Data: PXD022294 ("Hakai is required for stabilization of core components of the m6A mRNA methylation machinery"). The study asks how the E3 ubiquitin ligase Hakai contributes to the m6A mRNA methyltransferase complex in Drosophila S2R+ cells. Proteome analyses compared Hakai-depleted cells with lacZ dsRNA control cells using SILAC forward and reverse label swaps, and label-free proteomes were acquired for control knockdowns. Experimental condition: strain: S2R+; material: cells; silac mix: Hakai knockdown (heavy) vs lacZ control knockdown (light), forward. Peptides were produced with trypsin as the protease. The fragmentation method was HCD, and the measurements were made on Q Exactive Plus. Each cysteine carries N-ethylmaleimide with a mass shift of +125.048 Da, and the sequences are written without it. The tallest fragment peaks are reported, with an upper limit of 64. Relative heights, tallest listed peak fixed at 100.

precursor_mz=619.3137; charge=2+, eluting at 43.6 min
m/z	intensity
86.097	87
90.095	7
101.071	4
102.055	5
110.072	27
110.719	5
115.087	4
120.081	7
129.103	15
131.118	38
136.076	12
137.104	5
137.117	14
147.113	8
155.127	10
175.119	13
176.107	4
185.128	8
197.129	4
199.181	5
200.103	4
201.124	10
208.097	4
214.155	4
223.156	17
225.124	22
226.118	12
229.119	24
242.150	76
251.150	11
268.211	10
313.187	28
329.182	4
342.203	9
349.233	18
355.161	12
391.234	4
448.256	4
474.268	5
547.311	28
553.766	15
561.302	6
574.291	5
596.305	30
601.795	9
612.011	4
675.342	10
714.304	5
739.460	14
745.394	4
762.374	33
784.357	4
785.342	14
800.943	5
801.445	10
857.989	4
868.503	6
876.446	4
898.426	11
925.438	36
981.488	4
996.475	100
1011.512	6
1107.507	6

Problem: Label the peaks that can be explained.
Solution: 175.119 (y(1)+ +R); 474.268 (y(4)+ +GLE); 561.302 (y(5)+ +S); 675.342 (y(6)+ +N); 762.374 (y(7)+ +S); 925.438 (y(8)+ +Y); 996.475 (y(9)+ +A); 242.150 (b(2)+ +LQ); 313.187 (b(3)+ +A); 1107.507 (y(10)-NH3+); 553.766 (y(10)-H2O++); 225.124 (b(2)-NH3+); 214.155 (a(2)+); 200.103 (internal-QA); 86.097 (immonium L/I); 101.071 (immonium Q); 102.055 (immonium E); 136.076 (immonium Y)

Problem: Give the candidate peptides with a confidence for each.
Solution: LQAYSNSGLER, probability 99%

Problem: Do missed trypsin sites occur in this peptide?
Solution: The peptide contains none.